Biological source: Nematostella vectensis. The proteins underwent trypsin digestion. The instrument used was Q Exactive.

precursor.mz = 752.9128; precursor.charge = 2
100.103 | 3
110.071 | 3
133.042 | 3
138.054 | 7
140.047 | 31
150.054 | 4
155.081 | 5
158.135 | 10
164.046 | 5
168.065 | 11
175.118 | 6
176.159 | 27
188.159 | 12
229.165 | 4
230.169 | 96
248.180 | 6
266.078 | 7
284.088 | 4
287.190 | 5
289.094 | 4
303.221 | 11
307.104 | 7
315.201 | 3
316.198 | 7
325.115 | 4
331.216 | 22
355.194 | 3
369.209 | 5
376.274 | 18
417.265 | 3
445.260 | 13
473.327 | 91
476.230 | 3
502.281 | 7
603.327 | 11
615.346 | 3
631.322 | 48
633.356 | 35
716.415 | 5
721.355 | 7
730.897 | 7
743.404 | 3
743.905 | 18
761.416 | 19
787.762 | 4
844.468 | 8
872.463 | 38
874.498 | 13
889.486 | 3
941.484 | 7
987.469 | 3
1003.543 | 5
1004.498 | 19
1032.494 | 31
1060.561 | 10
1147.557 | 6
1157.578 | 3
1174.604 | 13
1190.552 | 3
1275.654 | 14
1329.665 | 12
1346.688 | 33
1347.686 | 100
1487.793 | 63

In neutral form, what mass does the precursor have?
(m/z − 1.00728) × 2 = 1503.811 Da.

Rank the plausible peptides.
(+229.16)-TNGELQC(+57.02)PK(+229.16) (very strong)

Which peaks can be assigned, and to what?
Imm-C(cam) = 133.042, cleaved tag = 230.169, a1 = 303.221, b1 = 331.216, y1 = 376.274, a2 = 417.265, b2 = 445.260, y2 = 473.327, b3 = 502.281, a4 = 603.327, y3-H2O = 615.346, b4 = 631.322, y3 = 633.356, y4-H2O = 743.404, parent-H2O^2 = 743.905, y4 = 761.416, a6 = 844.468, b6 = 872.463, y5 = 874.498, y6 = 1003.543, a7 = 1004.498, b7 = 1032.494, y7 = 1060.561, y8-NH3 = 1157.578, y8 = 1174.604

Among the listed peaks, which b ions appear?
b1, b2, b3, b4, b6 and b7.

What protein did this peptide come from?
Potassium channel domain-containing protein (NEMVEDRAFT_v1g218492, A7SWC0), residues 14 to 22.

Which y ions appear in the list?
y1, y2, y3, y4, y5, y6, y7 and y8.

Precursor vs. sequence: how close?
The deviation from the calculated m/z of 752.9133 is -0.7 ppm.